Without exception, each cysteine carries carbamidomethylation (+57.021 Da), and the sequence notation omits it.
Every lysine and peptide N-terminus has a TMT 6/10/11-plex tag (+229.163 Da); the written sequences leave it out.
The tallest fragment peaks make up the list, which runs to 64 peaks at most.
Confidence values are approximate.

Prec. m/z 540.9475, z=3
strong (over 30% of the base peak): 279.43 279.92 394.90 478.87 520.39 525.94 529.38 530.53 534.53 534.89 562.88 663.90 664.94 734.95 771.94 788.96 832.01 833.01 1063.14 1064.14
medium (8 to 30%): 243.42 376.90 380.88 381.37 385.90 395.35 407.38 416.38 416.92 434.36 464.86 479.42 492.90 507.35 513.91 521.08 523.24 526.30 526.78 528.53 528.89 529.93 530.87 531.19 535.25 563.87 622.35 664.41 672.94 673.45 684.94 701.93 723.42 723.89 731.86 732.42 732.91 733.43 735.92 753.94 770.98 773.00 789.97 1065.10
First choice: RGDSGSPATWTTR
Confidence: 99%
Precursor mass error: -0.7 ppm; Intensity explained: 52%; Cleavages seen: 10 of 12; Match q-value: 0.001; Protein match: Collagen alpha-3(IV) chain (COL4A3, Q01955); Location: 1432-1444; Species: Homo sapiens; Observed mass: 1619.821 Da; Residues whose order the peaks leave open: G2-D3, S4-G5
What each peak is:
ion	m/z
b3++	279.43
y3	376.90
b1	385.90
b6++	394.90
y7++	416.38
b7-H2O++	434.36
b8++	478.87
b9++	529.38
precursor-H2O+++	534.53
y4	562.88
y4 isotope	563.87
b10++	622.35
y5	663.90
b11++	672.94
b5-NH3	684.94
b5	701.93
b12++	723.42
y6	734.95
y6 isotope	735.92
b6	788.96
b6 isotope	789.97
y7	832.01
y7 isotope	833.01
y10	1063.14
y10 isotope	1064.14

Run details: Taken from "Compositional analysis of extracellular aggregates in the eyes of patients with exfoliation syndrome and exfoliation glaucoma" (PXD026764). Species of origin: Homo sapiens. Capsules decellularized, lysed in SDS, S-trap trypsin digestion, TMT 11-plex labeling, pH 9 reversed-phase step elution by ACN percentage, then low-pH C18 nanoLC on Orbitrap Fusion with MS3 reporter detection. Experimental condition: material: lens capsule; fraction: 21% acetonitrile elution step. Digestion of the proteins employed trypsin. Instrument used: Orbitrap Fusion. Fragmentation used: CID. MS2 resolution: low (0.5 m/z tolerance).